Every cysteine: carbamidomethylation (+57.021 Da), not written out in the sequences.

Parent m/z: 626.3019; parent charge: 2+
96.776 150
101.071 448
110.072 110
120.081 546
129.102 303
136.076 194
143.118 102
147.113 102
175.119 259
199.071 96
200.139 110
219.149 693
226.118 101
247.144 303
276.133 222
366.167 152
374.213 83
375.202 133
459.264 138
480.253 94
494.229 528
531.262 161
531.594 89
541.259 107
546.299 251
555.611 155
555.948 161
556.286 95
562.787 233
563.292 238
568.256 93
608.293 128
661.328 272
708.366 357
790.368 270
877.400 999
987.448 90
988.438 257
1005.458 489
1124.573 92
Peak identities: 101.071 imm(Q), 120.081 imm(F), 175.119 y1, 219.149 a2, 247.144 b2, 276.133 FQ internal, 375.202 b3, 459.264 y4, 494.229 y9-H2O²⁺, 546.299 y5, 568.256 y10-NH3²⁺, 661.328 y6, 790.368 y7, 877.400 y8, 987.448 y9-H2O, 988.438 y9-NH3, 1005.458 y9
Best match: VFQSEDSGNIR (firm, 99%)
Mods: none
Chemical formula: C52H82N16O20
Monoisotopic mass: 1250.5891 Da
Error: +0.1 ppm
Share of listed intensity explained: 64%
Peptide ends: one end was not made by the enzyme
Order taken from the database: V1-F2, G8-I10

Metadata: Sample conditions: organism: Synechococcus; treatment: cyanophage infection. The protease here was trypsin. The spectra come from Q Exactive, and fragmentation was by HCD.